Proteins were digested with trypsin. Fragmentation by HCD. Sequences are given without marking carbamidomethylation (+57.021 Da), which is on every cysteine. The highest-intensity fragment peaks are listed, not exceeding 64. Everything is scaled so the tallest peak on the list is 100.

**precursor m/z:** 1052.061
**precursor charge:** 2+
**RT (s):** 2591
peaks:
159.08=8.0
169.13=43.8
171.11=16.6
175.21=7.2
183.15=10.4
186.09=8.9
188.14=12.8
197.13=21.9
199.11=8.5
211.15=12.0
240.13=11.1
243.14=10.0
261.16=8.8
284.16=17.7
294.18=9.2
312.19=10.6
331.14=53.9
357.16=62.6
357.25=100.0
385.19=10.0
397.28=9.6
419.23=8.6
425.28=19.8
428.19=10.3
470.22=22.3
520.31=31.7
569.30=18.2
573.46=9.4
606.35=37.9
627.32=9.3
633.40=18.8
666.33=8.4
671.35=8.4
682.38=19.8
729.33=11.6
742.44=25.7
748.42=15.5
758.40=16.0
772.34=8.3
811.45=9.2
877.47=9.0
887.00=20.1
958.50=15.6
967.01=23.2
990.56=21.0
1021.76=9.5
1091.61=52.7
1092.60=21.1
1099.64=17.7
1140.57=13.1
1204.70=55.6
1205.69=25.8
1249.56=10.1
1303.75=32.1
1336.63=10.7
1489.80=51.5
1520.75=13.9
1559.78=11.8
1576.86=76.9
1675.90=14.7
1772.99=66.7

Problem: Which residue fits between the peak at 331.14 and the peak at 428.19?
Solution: Taking the difference yields 97.05, in agreement with proline (P), residue mass 97.05.

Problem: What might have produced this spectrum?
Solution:
1. GICPVSGEVLTLEDLYPIK, probability 99%

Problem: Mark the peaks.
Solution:
ion	m/z
y(3)	357.25
y(4)	520.31
y(5)	633.40
y(6)	748.42
y(7)	877.47
y(8)	990.56
y(9)	1091.61
y(10)	1204.70
y(11)	1303.75
y(13)	1489.80
y(14)	1576.86
y(15)	1675.90
y(16)	1772.99
y(16)++	887.00
y(17)++	967.01
b(2)	171.11
b(3)	331.14
b(4)	428.19
y(17)-NH3++	958.50
internal PV-CO	169.13
internal PI-CO	183.15
internal PV	197.13
internal PI	211.15
internal LE	243.14
internal PVS	284.16
internal CPV	357.16
internal PVSGE	470.22
internal PVSGEV	569.30

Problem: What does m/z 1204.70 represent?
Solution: m/z 1204.70 is y(10): the last 10 residues (LTLEDLYPIK), charge 1+.

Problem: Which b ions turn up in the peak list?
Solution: b2, b3 and b4.

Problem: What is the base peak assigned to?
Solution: The signal at m/z 357.25 is annotated y(3): the last 3 residues (PIK), charge 1+.